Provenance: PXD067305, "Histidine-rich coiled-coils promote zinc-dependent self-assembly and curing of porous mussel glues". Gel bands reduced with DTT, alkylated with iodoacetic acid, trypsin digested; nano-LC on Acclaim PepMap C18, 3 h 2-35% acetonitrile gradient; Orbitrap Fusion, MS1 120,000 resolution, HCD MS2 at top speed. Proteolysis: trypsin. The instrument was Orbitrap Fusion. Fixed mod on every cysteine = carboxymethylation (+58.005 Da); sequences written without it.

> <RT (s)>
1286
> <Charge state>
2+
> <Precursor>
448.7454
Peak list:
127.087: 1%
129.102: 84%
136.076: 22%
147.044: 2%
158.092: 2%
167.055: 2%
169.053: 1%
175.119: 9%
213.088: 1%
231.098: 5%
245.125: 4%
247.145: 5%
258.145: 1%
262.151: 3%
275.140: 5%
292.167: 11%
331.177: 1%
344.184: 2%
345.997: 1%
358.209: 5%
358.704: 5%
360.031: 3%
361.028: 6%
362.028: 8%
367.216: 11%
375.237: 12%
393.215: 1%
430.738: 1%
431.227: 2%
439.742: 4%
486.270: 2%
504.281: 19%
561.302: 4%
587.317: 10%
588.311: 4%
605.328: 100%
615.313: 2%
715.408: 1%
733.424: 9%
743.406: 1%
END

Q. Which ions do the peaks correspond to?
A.
ion	m/z
immonium Y	136.076
y1-NH3	158.092
y1	175.119
int. TE-H2O	213.088
int. TE	231.098
y2-NH3	245.125
y2	262.151
b2-NH3	275.140
b2	292.167
int. TEI	344.184
y3-NH3	358.209
y6-NH3++	358.704
y6++	367.216
y3	375.237
b3	393.215
precursor-H2O++	439.742
y4-H2O	486.270
y4	504.281
y5-H2O	587.317
y5	605.328
y6-H2O	715.408
y6	733.424

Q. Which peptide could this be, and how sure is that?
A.
1. YKTEISR (prob. 0.99)

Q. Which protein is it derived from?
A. Paramyosin (MEDL_24660, A0A8S3RM96), residues 534 to 540.

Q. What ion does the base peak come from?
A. That peak, m/z 605.328, is y5: the last 5 residues (TEISR), charge 1+.